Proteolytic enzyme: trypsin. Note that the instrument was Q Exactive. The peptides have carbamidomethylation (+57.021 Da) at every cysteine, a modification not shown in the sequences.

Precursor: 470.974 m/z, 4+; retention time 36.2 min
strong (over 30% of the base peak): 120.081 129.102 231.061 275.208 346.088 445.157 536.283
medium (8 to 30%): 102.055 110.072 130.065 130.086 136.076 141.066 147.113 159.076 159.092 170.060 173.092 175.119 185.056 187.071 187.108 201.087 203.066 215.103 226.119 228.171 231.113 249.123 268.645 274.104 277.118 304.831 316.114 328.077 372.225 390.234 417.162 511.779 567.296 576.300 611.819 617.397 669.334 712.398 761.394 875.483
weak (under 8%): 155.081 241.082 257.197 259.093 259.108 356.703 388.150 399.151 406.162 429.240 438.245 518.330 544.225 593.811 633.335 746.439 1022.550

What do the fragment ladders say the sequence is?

The precursor, m/z 470.974 with charge state 4+, has neutral mass 1879.867 Da.

The y ions, taken from the C-terminus, build up from water plus a proton (19.018):
y1 147.113: +128.095 = K
y2 275.208: +128.095 = K
y3 390.234: +115.026 = D
y4 518.330: +128.096 = K
y5 617.397: +99.067 = V
y6 746.439: +129.042 = E
y7 875.483: +129.044 = E
y8 1022.550: +147.067 = F
Taking the last y ion from MH+ leaves 858.32 = a stretch that the mass alone does not identify

b series from the N-terminal end, starting value H+ (1.007):
b2 231.061: +230.054 = a mass that would fit D + D
b3 346.088: +115.027 = D
b4 445.157: +99.069 = V
b5 544.225: +99.068 = V

Joining the ladders at b 544.225 and y 1022.550: 315.11 = perhaps E + W (order unknown)

So far the sequence reads (230.054 Da)DVV(315.11 Da)FEEVKDKK, with masses in place of the unread parts.

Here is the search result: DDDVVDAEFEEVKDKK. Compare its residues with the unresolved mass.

230.054: DD, 230.054 by calculation
315.11: DAE, 315.107 by calculation
Calculated mass 1879.869 Da; observed 1879.867 Da.

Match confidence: 99%
Peak labels: 102.06 = immonium E, 120.08 = immonium F, 129.10 = y1-18, 130.09 = y1-17, 147.11 = y1, 159.08 = internal DA-28, 173.09 = internal AE-28, 187.07 = internal DA, 187.11 = y3-17^2, 201.09 = internal AE, 203.07 = a2, 215.10 = internal DV, 228.17 = internal VK, 231.06 = b2, 241.08 = internal EE-18, 249.12 = internal EF-28, 257.20 = y2-18, 259.09 = internal EE, 259.11 = internal EF-18, 275.21 = y2, 277.12 = internal EF, 316.11 = internal DAE, 328.08 = b3-18, 346.09 = b3, 372.23 = y3-18, 388.15 = internal EFE-18, 390.23 = y3, 406.16 = internal EFE, 417.16 = a4, 429.24 = y7-18^2, 438.25 = y7^2, 445.16 = b4, 511.78 = y8^2, 518.33 = y4, 544.23 = b5, 567.30 = y9-18^2, 576.30 = y9^2, 611.82 = y10^2, 617.40 = y5, 669.33 = y11^2, 746.44 = y6, 875.48 = y7, 1022.55 = y8